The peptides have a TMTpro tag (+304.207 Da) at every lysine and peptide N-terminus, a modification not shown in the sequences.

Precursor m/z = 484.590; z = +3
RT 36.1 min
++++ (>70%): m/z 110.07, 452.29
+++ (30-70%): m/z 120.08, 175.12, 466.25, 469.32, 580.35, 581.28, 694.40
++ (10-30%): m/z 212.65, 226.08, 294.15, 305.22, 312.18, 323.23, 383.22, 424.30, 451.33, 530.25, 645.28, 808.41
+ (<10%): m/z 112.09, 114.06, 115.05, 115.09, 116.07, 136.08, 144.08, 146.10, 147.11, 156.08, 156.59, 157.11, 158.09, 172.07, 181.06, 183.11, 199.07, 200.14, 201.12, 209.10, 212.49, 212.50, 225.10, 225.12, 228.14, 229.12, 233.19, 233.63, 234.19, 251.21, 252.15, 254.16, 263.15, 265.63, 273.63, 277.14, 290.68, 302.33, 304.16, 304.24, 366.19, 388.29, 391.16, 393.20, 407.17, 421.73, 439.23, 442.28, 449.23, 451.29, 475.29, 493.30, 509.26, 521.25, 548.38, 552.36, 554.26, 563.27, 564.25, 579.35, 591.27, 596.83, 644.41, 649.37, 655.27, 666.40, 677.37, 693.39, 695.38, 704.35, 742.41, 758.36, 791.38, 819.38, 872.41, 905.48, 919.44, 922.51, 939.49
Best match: FQNLDM[Oxidation]AHR
Confidence: 99%
Runners-up: none close
PTMs: oxidation on M6; Chemical formula: C56[13C]7H99N17[15N]2O18S; Monoisotopic mass: 1450.7312 Da; Intensity explained: 48%; Bond coverage: 7 of 8; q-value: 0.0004; From protein: Putative RNA-binding protein 15B (Rbm15b, Q6PHZ5); Residues: 380-388
Identified fragments: {"immonium H": 110.07, "y1": 175.12, "y5-CH4SO": 581.28, "b2": 580.35, "y4-CH4SO": 466.25, "immonium F": 120.08, "y3": 383.22, "y5": 645.28, "y2": 312.18, "y4": 530.25, "y7-CH4SO": 808.41, "a3": 666.40, "y1-NH3": 158.09, "b3-NH3": 677.37, "immonium R-NH3": 112.09, "int AH": 209.10, "y4-CH4SO++": 233.63, "int NL-CO": 200.14, "y2++": 156.59, "b5-NH3": 905.48, "y4++": 265.63, "int LD-CO": 201.12, "y7": 872.41, "y6": 758.36, "y3-NH3": 366.19, "int NL": 228.14, "b5": 922.51, "int LD": 229.12, "y1-H2O": 157.11}

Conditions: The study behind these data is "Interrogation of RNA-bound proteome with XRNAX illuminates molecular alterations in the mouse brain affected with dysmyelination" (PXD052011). This sample is of Mus musculus origin. The protease used was trypsin. Instrument: Q Exactive HF-X (fragmentation by HCD).